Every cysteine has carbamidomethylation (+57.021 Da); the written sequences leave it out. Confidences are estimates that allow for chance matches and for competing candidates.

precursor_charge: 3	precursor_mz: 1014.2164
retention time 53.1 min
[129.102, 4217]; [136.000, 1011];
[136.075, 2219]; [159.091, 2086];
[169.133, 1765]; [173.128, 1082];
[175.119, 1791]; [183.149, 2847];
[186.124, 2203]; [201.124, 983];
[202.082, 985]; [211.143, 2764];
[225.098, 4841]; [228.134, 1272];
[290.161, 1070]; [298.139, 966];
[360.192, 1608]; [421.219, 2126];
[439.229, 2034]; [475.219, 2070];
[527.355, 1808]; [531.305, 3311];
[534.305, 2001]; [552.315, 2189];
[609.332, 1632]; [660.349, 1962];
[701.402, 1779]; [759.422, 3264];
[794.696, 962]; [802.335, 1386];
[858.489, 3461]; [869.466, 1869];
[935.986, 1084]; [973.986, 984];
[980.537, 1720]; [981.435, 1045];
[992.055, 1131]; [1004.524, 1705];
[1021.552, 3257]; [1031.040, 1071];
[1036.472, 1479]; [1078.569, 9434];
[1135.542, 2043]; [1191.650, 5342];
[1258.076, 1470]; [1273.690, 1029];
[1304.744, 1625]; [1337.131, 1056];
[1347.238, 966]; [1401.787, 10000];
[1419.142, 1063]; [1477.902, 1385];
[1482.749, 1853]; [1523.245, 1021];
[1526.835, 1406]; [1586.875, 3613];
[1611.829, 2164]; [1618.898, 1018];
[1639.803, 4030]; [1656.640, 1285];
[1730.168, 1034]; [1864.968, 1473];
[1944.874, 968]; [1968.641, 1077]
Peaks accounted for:
y12: 1401.787
y9: 1078.569
y10: 1191.650
b2: 225.098
y1-18: 129.102
b16: 1639.803
y15: 1586.875
y7: 858.489
y4: 531.305
y6: 759.422
y8: 1021.552
int PI-28: 183.149
int PI: 211.143
imm. Y: 136.075
int GK: 186.124
b5: 552.315
a16: 1611.829
b4-18: 421.219
imm. W: 159.091
int PVYD: 475.219
b4: 439.229
b5-18: 534.305
y5: 660.349
y12^2: 701.402
b9: 980.537
y8-17: 1004.524
b6: 609.332
y11: 1304.744
int PVY: 360.192
y17: 1864.968
int SI-28: 173.128
y19^2: 1031.040
int SI: 201.124
Match: HSITLGWGKPVYDGGAPIIGYVVEMRPK (99%)
Formula: C141H218N36O37S
Theoretical neutral mass: 3039.6004 Da
Explained intensity: 71%
Protein's organism: Homo sapiens
Neutral mass: 3039.627 Da

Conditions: Material from Homo sapiens was analysed. The proteins were cleaved with trypsin. Precursors were fragmented using HCD.